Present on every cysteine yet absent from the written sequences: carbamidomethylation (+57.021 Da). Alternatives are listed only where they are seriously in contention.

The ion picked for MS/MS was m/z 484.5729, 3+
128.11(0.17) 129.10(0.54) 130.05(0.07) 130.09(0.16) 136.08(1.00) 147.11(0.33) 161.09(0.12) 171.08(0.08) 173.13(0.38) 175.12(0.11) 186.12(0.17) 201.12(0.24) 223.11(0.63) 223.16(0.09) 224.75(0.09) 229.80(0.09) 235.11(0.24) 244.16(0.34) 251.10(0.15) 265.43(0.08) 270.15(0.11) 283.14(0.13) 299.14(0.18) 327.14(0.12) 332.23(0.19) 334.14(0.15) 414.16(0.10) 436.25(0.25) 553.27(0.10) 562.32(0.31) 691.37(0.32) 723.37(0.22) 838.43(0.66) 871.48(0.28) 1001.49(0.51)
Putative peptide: VTSYYFETEGKK - very strong, 99%
PTMs: none
Calculated mass: 1450.6980 Da
Precursor error: -0.8 ppm
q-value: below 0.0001
Species: Saccharomyces cerevisiae
Measured neutral mass: 1450.697 Da
Order not shown by the fragments: V1-T2, S3-Y4, T8-E9, G10-K11
Fragment assignments:
  129.10 y1-18
  130.09 y1-17
  136.08 Imm-Y
  147.11 y1
  173.13 a2
  186.12 internal GK
  201.12 b2
  223.11 internal SY-28
  251.10 internal SY
  270.15 b3-18
  332.23 y3
  562.32 y5
  691.37 y6
  838.43 y7
  1001.49 y8

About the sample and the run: Organism of origin: Saccharomyces cerevisiae. Sample conditions: method: Orbitrap Fusion Lumos, C-terminal FLAG tag dataset. The enzyme used for digestion was trypsin.